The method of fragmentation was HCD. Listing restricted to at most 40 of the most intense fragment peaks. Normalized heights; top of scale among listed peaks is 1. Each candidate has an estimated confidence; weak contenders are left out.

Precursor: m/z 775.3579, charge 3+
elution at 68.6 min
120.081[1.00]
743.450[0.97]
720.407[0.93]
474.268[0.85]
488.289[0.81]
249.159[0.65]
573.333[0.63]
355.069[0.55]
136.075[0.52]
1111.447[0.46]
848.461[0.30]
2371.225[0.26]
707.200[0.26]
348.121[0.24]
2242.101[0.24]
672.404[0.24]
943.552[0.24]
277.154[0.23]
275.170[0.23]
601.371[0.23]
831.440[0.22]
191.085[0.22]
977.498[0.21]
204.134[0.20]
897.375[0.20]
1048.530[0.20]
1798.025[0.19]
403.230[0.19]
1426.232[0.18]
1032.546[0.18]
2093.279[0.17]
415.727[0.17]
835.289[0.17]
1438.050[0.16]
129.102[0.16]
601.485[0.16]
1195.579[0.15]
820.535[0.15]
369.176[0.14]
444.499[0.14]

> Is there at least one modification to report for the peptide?
Yes. What should be reported: oxidation on M6.

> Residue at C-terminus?
The residue is lysine (K).

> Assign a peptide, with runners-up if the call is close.
YIAGTM(+15.99)EDMTFAEQFVAQAGK (fairly high) or YIAGTMEDM(+15.99)TFAEQFVAQAGK (very low)
These differ only in where the modification sits.

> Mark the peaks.
120.081: imm(F); 129.102: y(1)-H2O; 136.075: imm(Y); 204.134: y(2); 249.159: a(2); 275.170: y(3); 277.154: b(2); 348.121: int(DMT); 403.230: y(4); 474.268: y(5); 573.333: y(6); 720.407: y(7); 831.440: y(8)-NH3; 848.461: y(8); 897.375: b(8); 977.498: y(9); 1048.530: y(10); 1111.447: b(10)-H2O

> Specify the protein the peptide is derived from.
11-beta-hydroxysteroid dehydrogenase 1 (HSD11B1, P28845), residues 88 to 108.

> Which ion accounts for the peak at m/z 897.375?
m/z 897.375 = b(8); the first 8 residues (YIAGTMED), charge 1+.

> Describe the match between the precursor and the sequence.
By calculation the m/z is 775.3573, which means an error of +0.8 ppm.

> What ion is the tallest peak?
It is imm(F) at m/z 120.081: the immonium ion of phenylalanine.